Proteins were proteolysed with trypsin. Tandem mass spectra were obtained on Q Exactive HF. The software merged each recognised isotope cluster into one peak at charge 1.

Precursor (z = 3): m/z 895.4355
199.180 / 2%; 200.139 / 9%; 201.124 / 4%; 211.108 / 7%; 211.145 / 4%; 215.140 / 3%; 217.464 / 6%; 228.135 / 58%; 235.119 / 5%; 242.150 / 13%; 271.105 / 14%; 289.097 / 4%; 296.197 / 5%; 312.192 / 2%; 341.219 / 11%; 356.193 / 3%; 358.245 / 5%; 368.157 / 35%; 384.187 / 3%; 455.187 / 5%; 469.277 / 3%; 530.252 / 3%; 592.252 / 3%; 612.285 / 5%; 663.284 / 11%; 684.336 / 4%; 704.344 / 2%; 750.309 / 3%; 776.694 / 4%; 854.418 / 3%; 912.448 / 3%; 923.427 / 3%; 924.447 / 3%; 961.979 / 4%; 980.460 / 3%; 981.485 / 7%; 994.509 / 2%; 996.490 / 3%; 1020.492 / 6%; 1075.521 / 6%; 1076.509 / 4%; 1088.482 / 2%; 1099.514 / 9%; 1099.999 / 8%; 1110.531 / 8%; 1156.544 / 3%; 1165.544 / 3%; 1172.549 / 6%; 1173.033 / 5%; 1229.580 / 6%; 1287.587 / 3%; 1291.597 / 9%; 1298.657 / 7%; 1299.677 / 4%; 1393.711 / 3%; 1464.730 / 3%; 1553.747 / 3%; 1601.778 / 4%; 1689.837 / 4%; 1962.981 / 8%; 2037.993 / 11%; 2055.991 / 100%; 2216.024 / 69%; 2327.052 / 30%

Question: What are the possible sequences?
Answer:
  LNIQC(+57.02)PIEC(+57.02)LRPDLLADAHSPHD: secure

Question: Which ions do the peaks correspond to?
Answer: {"y_2": 271.105, "y_3": 368.157, "y_4": 455.187, "y_5": 592.252, "y_6": 663.284, "y_10": 1075.521, "y_12": 1287.587, "y_16 2+": 923.427, "y_18": 2055.991, "y_19": 2216.024, "y_20 2+": 1172.549, "b_2": 228.135, "b_3": 341.219, "b_4": 469.277, "y_18-H2O": 2037.993, "y_19-H2O 2+": 1099.514, "y_19-NH3 2+": 1099.999, "y_20-NH3": 2327.052, "b_2-NH3": 211.108, "b_5-NH3": 612.285, "a_2": 200.139, "PI internal": 211.145, "PH internal": 235.119, "IQ internal": 242.150, "QC(+57.02) internal": 289.097, "NIQ internal": 356.193}

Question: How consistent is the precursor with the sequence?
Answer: From the calculated m/z, 895.4355, an error of 0.0 ppm follows.